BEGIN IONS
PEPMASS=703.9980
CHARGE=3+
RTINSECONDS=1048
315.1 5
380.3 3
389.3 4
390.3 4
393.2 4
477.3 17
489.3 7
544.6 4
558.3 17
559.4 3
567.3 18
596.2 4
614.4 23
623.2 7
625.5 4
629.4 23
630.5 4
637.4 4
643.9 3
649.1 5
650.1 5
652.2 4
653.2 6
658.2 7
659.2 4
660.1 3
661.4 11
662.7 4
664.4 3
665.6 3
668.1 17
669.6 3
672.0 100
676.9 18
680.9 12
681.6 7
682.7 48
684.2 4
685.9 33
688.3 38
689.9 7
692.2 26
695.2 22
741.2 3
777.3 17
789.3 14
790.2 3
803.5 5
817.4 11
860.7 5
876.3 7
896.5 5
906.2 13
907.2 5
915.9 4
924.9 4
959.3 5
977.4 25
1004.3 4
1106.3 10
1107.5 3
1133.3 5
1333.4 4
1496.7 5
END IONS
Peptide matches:
  (tmt)-ASGLAC(cam)SQEAEYHSQSR | 99%
Mods: a TMT 6/10/11-plex tag on the N-terminus and carbamidomethylation on C6; Mass error: -1.3 ppm; Cleavages seen: 12 of 16; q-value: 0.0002; Protein match: Abnormal spindle-like microcephaly-associated protein (ASPM, Q8IZT6); Position in protein: 2800-2816; Taxon: Homo sapiens; Observed mass: 2108.972 Da; Stretches of unproven order: A1-L4, S16-R17
Assignments: 477.3 y(4) | 614.4 y(5) | 777.3 y(6) | 389.3 y(6)(2+) | 906.2 y(7) | 977.4 y(8) | 489.3 y(8)(2+) | 1106.3 y(9) | 661.4 y(11)(2+) | 741.2 y(12)(2+) | 558.3 b(4) | 629.4 b(5) | 789.3 b(6) | 876.3 b(7) | 1004.3 b(8) | 1133.3 b(9) | 567.3 b(9)(2+) | 1333.4 b(11) | 1496.7 b(12) | 817.4 b(13)(2+) | 860.7 b(14)(2+) | 924.9 b(15)(2+) | 596.2 y(5)-18 | 559.4 b(4)+i | 630.5 b(5)+i | 790.2 b(6)+i | 907.2 y(7)+i

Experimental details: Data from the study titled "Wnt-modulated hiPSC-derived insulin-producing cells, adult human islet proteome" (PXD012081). Organism(s): Homo sapiens. Recorded for this sample: run type: fraction series; material: hiPSC-derived pancreatic endocrine cells and adult pancreatic islets (mixed in TMT pool); extract: basic pH reversed-phase peptide fraction. For digestion, trypsin was used. Fragmentation was carried out by CID, with Orbitrap Fusion as the instrument. Fragment masses are of low resolution, good to about 0.5 m/z.